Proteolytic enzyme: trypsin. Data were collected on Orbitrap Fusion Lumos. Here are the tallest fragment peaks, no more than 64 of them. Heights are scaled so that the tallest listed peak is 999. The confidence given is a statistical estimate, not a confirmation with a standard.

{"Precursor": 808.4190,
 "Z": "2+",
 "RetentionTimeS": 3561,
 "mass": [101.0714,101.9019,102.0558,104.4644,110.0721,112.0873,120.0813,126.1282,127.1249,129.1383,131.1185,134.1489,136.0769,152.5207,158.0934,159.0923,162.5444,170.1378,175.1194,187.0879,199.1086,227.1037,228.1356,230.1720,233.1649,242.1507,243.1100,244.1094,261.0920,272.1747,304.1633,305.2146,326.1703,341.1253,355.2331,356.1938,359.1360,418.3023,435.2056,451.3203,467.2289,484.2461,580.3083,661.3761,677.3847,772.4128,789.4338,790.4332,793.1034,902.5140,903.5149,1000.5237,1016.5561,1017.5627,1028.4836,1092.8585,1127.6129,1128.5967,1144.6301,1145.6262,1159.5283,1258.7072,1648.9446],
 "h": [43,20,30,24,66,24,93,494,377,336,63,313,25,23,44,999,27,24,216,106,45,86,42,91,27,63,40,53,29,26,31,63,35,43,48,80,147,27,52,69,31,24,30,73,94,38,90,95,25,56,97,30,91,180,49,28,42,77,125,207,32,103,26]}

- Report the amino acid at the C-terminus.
  It is arginine (R).

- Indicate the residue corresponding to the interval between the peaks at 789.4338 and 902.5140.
  The spacing of 113.0802 matches leucine or isoleucine (L/I), whose residue mass is 113.0841.

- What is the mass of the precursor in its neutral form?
  Applying (m/z − 1.00728) × 2 yields 1614.823 Da.

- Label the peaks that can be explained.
  immonium Q at 101.0714 | immonium E at 102.0558 | immonium R-NH3 at 112.0873 | y1-NH3 at 158.0934 | immonium W at 159.0923 | y1 at 175.1194 | y2 at 304.1633 | b3-H2O at 341.1253 | int LQL at 355.2331 | int IQN at 356.1938 | b3 at 359.1360 | y3 at 435.2056 | y5 at 661.3761 | y6-NH3 at 772.4128 | y6 at 789.4338 | y7 at 902.5140 | y8 at 1016.5561 | y9-NH3 at 1127.6129 | y9 at 1144.6301

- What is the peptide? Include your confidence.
  DGWIQNLQLLMER
Match probability: 99%